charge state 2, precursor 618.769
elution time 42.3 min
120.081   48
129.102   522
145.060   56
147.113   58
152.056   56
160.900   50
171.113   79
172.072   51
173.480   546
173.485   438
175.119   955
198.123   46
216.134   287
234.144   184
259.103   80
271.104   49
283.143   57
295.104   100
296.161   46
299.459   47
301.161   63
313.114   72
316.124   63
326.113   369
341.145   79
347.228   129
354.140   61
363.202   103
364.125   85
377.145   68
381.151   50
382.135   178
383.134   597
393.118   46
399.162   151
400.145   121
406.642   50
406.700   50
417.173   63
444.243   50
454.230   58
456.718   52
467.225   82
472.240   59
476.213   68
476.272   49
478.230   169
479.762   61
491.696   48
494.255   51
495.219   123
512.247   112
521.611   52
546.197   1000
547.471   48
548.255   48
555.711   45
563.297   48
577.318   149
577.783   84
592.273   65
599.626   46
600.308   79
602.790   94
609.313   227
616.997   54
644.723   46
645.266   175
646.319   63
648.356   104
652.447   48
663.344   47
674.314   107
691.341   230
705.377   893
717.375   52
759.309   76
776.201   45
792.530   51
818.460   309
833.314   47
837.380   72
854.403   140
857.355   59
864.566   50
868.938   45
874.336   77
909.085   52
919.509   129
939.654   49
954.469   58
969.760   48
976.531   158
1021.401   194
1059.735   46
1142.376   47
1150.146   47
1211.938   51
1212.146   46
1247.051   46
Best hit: SKFDNVYGC[+47.9847]R
Match confidence: 90%
Modified residues: trioxidation on C9
Molecular formula: C51H77N15O19S
Explained intensity: 38%
Bond coverage: 8 of 9
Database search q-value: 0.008
Organism: Chlamydomonas reinhardtii
Observed mass: 1235.523 Da
Ion assignments: 175.119 y1, 326.113 y2, 383.134 y3, 546.197 y4, 645.266 y5, 759.309 y6, 874.336 y7, 1021.401 y8, 216.134 b2, 363.202 b3, 478.230 b4, 592.273 b5, 691.341 b6, 854.403 b7, 198.123 b2-H2O, 674.314 b6-NH3, 837.380 b7-NH3, 663.344 a6, 377.145 internal FDN, 476.213 internal FDNV, 120.081 imm F

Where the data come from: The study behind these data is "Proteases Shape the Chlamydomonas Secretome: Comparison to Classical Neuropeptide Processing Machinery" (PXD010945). This one is from Chlamydomonas reinhardtii. Recorded for this sample: material: soluble secretome of mating gametes; extract: SDS-PAGE gel slice, tryptic digest. The proteins underwent trypsin digestion. Instrument: Orbitrap Fusion (fragmentation by HCD).